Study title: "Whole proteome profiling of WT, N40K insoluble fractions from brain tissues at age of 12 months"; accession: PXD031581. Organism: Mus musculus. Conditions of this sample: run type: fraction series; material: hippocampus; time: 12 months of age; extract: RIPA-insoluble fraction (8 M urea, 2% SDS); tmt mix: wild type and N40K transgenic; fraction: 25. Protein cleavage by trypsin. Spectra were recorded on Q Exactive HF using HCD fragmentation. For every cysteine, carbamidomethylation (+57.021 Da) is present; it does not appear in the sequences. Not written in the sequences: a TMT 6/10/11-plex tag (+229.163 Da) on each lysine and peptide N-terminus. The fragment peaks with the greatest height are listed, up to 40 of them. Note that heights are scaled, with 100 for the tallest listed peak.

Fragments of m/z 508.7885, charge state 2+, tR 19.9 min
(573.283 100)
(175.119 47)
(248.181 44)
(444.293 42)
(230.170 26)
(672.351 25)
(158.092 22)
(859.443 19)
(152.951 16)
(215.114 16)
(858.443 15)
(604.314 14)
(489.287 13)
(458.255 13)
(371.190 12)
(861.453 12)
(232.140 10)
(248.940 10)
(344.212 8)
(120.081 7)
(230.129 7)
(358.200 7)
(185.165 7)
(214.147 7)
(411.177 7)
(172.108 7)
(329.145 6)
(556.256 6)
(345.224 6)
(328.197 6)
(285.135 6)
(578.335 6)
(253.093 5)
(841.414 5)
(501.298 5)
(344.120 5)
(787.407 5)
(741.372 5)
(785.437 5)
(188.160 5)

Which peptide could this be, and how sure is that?
NNDVIGR
Assignment confidence: 99%

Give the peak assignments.
- y_1 +R, 175.119
- y_2 +G, 232.140
- y_3 +I, 345.224
- y_4 +V, 444.293
- b_1 +N, 344.212
- b_2 +N, 458.255
- b_3 +D, 573.283
- b_4 +V, 672.351
- b_5 +I, 785.437
- y_1-NH3, 158.092
- y_2-NH3, 215.114
- y_3-NH3, 328.197
- b_3-NH3, 556.256
- internal NDV, 329.145
- intact tag, 230.170

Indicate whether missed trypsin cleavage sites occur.
No missed cleavages.